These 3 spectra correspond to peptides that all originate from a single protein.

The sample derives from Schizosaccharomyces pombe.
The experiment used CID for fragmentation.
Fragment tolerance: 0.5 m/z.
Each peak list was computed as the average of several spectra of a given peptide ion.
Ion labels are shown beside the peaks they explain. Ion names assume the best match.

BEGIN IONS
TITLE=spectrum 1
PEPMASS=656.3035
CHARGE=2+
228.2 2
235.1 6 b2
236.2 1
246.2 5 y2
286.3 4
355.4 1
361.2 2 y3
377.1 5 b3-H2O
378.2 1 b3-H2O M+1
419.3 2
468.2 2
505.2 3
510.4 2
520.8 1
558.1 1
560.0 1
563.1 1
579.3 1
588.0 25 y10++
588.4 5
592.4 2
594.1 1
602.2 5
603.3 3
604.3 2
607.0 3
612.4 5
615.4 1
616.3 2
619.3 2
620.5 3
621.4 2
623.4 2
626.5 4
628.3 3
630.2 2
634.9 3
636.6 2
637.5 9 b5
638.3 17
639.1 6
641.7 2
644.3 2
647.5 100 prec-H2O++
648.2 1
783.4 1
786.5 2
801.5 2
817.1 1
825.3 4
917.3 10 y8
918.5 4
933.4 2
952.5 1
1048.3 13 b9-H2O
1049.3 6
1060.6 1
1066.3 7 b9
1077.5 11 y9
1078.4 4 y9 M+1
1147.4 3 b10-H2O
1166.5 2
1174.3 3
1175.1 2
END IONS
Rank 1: HPC(cam)LEAQDDVK (99%)

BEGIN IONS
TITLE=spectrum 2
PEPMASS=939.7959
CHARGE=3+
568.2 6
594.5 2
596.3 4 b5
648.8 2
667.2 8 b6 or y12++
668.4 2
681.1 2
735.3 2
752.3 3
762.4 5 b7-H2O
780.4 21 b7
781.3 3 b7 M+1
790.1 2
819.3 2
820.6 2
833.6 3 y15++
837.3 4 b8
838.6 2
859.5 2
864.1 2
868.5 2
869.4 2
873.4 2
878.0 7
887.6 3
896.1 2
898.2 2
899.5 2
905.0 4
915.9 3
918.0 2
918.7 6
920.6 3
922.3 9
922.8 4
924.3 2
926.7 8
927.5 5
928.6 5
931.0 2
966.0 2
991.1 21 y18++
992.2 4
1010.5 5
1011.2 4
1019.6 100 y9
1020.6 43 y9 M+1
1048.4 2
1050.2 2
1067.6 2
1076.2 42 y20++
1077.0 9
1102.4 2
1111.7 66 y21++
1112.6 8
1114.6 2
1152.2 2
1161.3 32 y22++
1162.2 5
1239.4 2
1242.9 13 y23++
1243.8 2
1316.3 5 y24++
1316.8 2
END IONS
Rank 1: GEFYVAIGEDASFVAQNAYHTTSVLK (99%)

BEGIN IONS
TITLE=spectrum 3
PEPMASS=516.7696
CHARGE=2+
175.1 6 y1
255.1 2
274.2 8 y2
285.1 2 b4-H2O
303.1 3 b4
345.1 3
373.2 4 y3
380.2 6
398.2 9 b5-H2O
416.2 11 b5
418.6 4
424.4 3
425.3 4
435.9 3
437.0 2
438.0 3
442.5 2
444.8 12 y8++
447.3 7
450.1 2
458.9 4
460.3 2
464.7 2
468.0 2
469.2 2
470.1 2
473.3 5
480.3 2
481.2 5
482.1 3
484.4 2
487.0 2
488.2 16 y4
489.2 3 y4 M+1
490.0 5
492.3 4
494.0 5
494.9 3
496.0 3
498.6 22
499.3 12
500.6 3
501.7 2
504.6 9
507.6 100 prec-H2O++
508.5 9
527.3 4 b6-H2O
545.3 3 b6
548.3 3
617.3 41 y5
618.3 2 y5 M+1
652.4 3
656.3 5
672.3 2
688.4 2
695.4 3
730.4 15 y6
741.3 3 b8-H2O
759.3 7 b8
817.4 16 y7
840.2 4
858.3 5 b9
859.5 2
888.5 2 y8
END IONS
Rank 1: GSASLEDVVR (99%)

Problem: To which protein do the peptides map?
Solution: DNA mismatch repair protein msh2 (msh2, O74773).

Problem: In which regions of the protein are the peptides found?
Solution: GEFYVAIGEDASFVAQNAYHTTSVLK (38-63), GSASLEDVVR (413-422), HPCLEAQDDVK (691-701).

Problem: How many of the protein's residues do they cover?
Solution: Of 982 residues, they cover 47 (5%).